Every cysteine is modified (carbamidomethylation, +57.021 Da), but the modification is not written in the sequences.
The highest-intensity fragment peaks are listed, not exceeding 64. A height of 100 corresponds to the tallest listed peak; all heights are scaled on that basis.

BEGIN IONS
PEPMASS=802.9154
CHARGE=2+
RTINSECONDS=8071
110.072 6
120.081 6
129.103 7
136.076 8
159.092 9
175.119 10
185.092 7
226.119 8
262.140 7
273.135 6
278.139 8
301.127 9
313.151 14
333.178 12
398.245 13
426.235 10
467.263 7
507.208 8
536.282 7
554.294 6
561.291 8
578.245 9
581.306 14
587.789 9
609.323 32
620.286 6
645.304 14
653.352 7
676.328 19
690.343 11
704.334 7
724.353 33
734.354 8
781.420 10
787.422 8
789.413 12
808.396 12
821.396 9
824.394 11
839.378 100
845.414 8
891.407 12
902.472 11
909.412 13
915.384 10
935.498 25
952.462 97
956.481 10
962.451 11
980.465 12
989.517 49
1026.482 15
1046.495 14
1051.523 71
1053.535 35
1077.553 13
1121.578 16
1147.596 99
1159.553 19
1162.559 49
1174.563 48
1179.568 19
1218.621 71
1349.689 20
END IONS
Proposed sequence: SLWASASLLDEKER
Match confidence: probable
Modifications: none
Formula: C70H113N19O24
Intensity explained: 22%
Backbone bonds with an ion: 7 of 13
Organism: Toxoplasma gondii
Precursor neutral mass: 1603.816 Da
Residues the ladder does not order: S1-W3, S5-A6, S7-L8, E11-E13
What each peak is: 175.119 -> y1; 561.291 -> y4; 676.328 -> y5; 789.413 -> y6; 989.517 -> y8; 1147.596 -> y10; 1218.621 -> y11; 159.092 -> immonium W

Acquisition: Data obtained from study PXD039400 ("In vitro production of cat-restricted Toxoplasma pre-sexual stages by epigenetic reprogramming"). Organisms in this study: Homo sapiens and Toxoplasma gondii RH. Recorded for this sample: strain: RH AP2XII-1 mAID / AP2XI-2 mAID; material: infected human foreskin fibroblast cells; genotype: AP2XII-1 and AP2XI-2 conditional double knockdown (auxin-inducible degron); treatment: indole-3-acetic acid (AP2 depletion); time: 48 h; medium: DMEM with 10% fetal bovine serum. The sample was digested using trypsin. Tandem mass spectra were obtained on Q Exactive HF.